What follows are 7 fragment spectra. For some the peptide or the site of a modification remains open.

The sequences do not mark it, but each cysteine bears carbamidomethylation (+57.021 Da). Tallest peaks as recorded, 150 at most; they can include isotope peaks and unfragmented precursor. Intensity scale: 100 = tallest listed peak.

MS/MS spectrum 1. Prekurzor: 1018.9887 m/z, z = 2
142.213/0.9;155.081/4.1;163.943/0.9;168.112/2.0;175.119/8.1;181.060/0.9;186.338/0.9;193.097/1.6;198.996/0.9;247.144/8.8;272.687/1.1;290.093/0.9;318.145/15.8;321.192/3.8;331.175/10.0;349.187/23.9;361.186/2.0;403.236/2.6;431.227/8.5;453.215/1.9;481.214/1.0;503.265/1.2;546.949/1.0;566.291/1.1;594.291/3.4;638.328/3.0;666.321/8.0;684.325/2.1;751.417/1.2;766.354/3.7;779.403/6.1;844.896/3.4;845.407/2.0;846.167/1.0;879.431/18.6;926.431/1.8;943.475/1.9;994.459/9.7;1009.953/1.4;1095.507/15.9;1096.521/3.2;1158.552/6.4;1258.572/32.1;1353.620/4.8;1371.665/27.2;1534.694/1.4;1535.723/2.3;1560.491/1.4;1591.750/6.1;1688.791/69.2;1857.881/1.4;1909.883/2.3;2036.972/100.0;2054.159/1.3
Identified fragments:
  175.12 y1
  766.35 y6
  879.43 y7
  994.46 y8
  1095.51 y9
  1258.57 y10
  1371.67 y11
  1534.69 y12
  1591.75 y13
  1688.79 y14
  844.90 y14²⁺
  926.43 y15²⁺
  349.19 b3
  503.27 b5
  666.32 b6
  779.40 b7
  1158.55 b10
  1353.62 y11-H2O
  168.11 b2-H2O
  331.18 b3-H2O
  321.19 a3
  638.33 a6
  751.42 a7
  2036.97 p
  155.08 int. PG
  318.15 int. GYP
  431.23 int. PGYL
  594.29 int. PGYLY
Candidate: KGYPGYLYTDLANNYER (very strong)
Formula: C93H133N23O29 | Theoretical neutral mass: 2035.9640 Da | Intensity explained: 89% | From protein: A-type ATP synthase subunit B (atpB, A0A060HSU8) | Precursor neutral mass: 2035.963 Da | Stretches of unproven order: K1-G2, A12-E16

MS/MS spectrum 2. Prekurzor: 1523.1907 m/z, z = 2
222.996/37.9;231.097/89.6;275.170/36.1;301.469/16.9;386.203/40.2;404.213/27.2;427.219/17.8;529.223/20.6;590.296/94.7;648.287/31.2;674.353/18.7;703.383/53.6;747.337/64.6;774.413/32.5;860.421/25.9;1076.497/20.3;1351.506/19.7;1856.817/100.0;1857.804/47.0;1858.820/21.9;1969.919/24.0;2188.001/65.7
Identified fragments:
  275.17 y2
  404.21 y3
  590.30 y4
  703.38 y5
  774.41 y6
  1856.82 y15
  1969.92 y16
  2188.00 y18
  231.10 b2
  427.22 b4
  1076.50 b10
  386.20 y3-H2O
  529.22 int. PGMGW
Candidate: TEVPGMGWFAICTDTENNTFALWEQK (strong)
Formula: C136H197N33O43S2 | Theoretical neutral mass: 3044.3684 Da | Intensity explained: 69% | From protein: Putative glyoxalase/bleomycin resistance domain protein (NVIE_014480, A0A060HGD4) | Precursor neutral mass: 3044.367 Da | Stretches of unproven order: T1-E2, V3-P4, G5-W8, F9-A10, C12-F20, Q25-K26

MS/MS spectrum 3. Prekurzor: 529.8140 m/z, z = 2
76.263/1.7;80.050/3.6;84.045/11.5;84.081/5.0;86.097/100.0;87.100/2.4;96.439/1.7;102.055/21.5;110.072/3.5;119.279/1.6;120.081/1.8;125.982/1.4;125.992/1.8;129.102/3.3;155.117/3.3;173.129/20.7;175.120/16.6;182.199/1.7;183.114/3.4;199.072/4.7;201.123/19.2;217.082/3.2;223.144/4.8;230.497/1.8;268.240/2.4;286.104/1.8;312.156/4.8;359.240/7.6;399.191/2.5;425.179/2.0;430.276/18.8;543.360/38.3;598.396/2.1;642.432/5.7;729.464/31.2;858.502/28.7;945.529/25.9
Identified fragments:
  175.12 y1
  359.24 y3
  430.28 y4
  543.36 y5
  642.43 y6
  729.46 y7
  858.50 y8
  945.53 y9
  201.12 b2
  183.11 b2-H2O
  312.16 b3-H2O
  399.19 b4-H2O
  173.13 a2
  199.07 int. SE-H2O
  217.08 int. SE
  84.05 Imm-E-H2O
  86.10 Imm-L/I
  102.06 Imm-E
  87.10 Imm-L/I 13C
Candidate: LSESVLAAIR (very strong)
Formula: C46H83N13O15 | Theoretical neutral mass: 1057.6132 Da | Intensity explained: 89% | From protein: Uncharacterized protein (NVIE_002920, A0A060HGM0) | Precursor neutral mass: 1057.613 Da | Stretches of unproven order: A8-I9

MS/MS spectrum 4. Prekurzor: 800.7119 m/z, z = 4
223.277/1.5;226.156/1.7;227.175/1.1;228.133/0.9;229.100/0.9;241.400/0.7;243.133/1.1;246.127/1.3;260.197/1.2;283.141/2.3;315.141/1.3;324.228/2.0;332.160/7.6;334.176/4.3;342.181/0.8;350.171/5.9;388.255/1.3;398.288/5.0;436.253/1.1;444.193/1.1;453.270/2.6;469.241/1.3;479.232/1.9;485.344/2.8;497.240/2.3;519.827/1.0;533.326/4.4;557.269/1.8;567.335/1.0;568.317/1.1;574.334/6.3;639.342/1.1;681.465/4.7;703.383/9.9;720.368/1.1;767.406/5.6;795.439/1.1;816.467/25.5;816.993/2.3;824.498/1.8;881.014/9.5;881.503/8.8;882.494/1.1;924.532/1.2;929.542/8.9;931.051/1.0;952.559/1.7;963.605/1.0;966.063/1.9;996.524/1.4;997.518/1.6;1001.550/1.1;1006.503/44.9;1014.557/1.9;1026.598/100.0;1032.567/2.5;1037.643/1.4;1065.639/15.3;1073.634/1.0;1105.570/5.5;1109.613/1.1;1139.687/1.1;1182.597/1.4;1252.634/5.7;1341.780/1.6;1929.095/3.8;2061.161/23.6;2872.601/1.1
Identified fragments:
  260.20 y2
  388.26 y3
  574.33 y4
  703.38 y5
  816.47 y6
  929.54 y7
  1026.60 y8
  1139.69 y9
  398.29 b3
  824.50 b7
  952.56 b8
  1065.64 b9
  533.33 b9²⁺
  881.01 b15²⁺
  2061.16 b18
  1929.10 b17-H2O
  1037.64 a9
  226.16 int. KP
  227.18 int. II
  228.13 int. NL
  229.10 int. PM
  243.13 int. IE
  324.23 int. LPI
  453.27 int. PIIE
  557.27 int. IEWQ
  567.34 int. PKPMI
  767.41 int. PIIEWQ
Candidate: RLKPLTDQIPKPMIEVSNLPIIEWQIK (very strong)
Formula: C148H247N37O39S | Theoretical neutral mass: 3198.8203 Da | Intensity explained: 64% | From protein: Putative nucleotidyl transferase (NVIE_004920, A0A060HN88) | Precursor neutral mass: 3198.818 Da | Stretches of unproven order: R1-K3, P4-D7, P10-E15, V16-N18, I26-K27

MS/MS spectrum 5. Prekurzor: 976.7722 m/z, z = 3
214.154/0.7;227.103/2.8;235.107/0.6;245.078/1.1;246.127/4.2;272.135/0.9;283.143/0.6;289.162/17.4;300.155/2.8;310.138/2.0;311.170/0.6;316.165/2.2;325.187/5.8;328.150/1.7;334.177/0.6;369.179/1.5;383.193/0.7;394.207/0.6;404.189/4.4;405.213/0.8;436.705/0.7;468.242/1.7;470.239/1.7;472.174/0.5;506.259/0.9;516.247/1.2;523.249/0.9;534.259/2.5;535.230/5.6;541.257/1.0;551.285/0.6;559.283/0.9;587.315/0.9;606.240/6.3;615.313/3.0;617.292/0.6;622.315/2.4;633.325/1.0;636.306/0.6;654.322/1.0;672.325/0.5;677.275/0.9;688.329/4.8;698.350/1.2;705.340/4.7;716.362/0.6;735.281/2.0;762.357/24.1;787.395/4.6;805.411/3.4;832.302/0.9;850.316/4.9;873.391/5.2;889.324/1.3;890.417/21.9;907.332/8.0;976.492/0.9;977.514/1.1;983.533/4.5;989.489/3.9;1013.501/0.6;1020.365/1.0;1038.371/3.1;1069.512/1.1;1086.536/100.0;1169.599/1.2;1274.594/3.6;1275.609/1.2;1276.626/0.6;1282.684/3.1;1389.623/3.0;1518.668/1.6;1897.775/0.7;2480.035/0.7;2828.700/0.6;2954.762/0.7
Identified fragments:
  289.16 y2
  404.19 y3
  535.23 y4
  705.34 y6
  762.36 y7
  890.42 y8
  989.49 y9
  1086.54 y10
  1274.59 y12
  1389.62 y13
  1518.67 y14
  235.11 b2
  334.18 b3
  405.21 b4
  534.26 b5
  633.33 b6
  805.41 b8
  272.14 y2-NH3
  873.39 y8-NH3
  436.71 y8-H2O²⁺
  1069.51 y10-NH3
  316.17 b3-H2O
  516.25 b5-H2O
  615.31 b6-H2O
  716.36 b7-H2O
  787.40 b8-H2O
  1013.50 b10-H2O
  506.26 a5
  227.10 int. PE
  245.08 int. DE
  300.16 int. VAE
  310.14 int. PET-H2O
  325.19 int. PVQ
  328.15 int. PET
  606.24 int. PETYD
  735.28 int. PETYDE
Candidate: FSVAEVTAPETYDEDGMPVQGGLMDNR (very strong)
Formula: C124H190N32O46S2 | Theoretical neutral mass: 2927.2953 Da | Intensity explained: 79% | From protein: Multifunctional fusion protein (rpoA, A0A060HJ87) | Precursor neutral mass: 2927.295 Da | Stretches of unproven order: F1-S2, T7-A8, P9-D13, G16-M17, G22-L23, N26-R27

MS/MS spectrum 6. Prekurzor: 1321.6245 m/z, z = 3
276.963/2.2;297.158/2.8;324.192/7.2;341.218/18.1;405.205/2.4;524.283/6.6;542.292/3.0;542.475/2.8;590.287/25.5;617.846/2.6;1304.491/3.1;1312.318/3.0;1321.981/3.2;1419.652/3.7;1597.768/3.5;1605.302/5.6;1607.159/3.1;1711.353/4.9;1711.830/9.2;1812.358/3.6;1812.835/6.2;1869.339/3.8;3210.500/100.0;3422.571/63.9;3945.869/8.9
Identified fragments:
  590.29 y5
  1419.65 y12
  341.22 b3
  542.29 b5
  324.19 b3-NH3
  524.28 b5-H2O
Candidate: QVLSNPDPNNCVFMLIDRVETTPFNQEVDQATDR (weak)
Precursor neutral mass: 3961.852 Da

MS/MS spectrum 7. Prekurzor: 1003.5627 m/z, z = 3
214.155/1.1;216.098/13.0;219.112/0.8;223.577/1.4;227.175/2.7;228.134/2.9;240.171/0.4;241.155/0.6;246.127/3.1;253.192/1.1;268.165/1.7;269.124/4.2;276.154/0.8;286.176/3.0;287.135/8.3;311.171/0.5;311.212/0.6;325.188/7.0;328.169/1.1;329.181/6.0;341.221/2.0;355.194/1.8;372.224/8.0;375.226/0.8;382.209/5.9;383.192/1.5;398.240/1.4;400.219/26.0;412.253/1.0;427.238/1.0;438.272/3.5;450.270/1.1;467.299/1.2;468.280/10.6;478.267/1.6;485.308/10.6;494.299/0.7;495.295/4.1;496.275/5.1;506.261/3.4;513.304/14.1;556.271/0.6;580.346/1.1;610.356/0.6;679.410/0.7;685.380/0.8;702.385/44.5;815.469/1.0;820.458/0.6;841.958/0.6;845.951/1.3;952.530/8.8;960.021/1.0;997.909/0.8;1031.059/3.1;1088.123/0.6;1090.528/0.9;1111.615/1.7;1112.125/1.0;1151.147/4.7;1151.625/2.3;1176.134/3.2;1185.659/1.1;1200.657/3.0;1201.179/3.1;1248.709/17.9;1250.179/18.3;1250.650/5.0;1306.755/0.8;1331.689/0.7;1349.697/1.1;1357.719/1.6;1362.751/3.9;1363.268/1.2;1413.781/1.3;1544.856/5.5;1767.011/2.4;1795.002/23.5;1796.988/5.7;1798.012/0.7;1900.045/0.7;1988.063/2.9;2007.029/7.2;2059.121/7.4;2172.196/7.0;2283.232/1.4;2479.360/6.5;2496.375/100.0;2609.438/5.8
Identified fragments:
  276.15 y2
  375.23 y3
  506.26 y4
  702.39 y6
  815.47 y7
  952.53 y8
  1349.70 y12
  1988.06 y18
  2059.12 y19
  2172.20 y20
  2496.38 y23
  2609.44 y24
  286.18 b3
  400.22 b4
  513.30 b5
  610.36 b6
  1331.69 y12-H2O
  2283.23 y21-NH3
  2479.36 y23-NH3
  268.17 b3-H2O
  382.21 b4-H2O
  383.19 b4-NH3
  495.30 b5-H2O
  496.28 b5-NH3
  820.46 b8-NH3
  372.22 a4
  485.31 a5
  216.10 int. TN
  228.13 int. NL
  269.12 int. ATN-H2O
  287.14 int. ATN
  311.17 int. TNL-H2O
  325.19 int. NLP
  328.17 int. PVM
  329.18 int. TNL
  341.22 int. VQI
  412.25 int. VQIA
  427.24 int. PVMV
  438.27 int. LPVQ
  580.35 int. PVQIAA
Candidate: IATNLPVQIAAVQALRGPQDHIPVMVEK (strong)
Formula: C134H226N38O38S | Theoretical neutral mass: 3007.6641 Da | Intensity explained: 68% | From protein: Aminotransferase (NVIE_027470, A0A060HKI3) | Precursor neutral mass: 3007.666 Da | Stretches of unproven order: I1-T3, V7-Q8, A11-R16, G17-D20, P23-V24, E27-K28

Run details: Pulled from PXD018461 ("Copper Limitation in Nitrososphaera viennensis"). Sample source (organism): Nitrososphaera viennensis EN76. Enzyme used for proteolysis: trypsin. The mass spectrometer was Q Exactive Plus. These are deconvoluted peaks, so an ion of higher charge, the precursor included, can appear at its 1+ m/z.